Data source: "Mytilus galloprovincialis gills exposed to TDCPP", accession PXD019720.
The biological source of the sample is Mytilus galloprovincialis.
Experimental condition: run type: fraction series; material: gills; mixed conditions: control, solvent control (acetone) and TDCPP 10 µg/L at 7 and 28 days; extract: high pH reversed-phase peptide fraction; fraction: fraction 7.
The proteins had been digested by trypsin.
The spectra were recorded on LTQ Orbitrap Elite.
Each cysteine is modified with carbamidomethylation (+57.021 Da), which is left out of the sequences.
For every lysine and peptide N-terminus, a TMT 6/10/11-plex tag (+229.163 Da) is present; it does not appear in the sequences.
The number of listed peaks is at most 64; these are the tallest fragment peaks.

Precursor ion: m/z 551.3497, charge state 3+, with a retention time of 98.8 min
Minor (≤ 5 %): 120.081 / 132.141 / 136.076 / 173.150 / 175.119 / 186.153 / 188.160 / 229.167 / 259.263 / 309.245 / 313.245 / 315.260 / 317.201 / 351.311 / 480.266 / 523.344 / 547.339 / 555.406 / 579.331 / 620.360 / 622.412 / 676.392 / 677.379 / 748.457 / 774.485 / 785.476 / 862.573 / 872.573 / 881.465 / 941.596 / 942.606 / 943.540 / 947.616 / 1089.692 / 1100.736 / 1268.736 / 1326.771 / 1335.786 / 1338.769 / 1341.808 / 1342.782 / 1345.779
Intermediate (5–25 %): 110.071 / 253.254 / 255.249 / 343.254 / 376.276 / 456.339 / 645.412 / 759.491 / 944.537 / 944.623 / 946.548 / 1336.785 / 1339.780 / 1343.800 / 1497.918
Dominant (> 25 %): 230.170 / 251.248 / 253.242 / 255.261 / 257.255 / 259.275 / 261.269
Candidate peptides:
1. YGLNLEKK - 0.90
Mods: only the fixed ones
Calculated mass: 1651.0277 Da
Mass error: -0.3 ppm
Intensity explained: 9%
Cleavages seen: 4 of 7
Protein match: EF-hand domain-containing protein (MGAL_10B044847, A0A8B6BEK1)
Position in protein: 424-431
Taxon: Mytilus galloprovincialis
Precursor neutral mass: 1651.027 Da
Ion assignments: 376.28 -> y1; 862.57 -> y3; 1089.69 -> y5; 677.38 -> b4; 136.08 -> Y immonium; 230.17 -> whole tag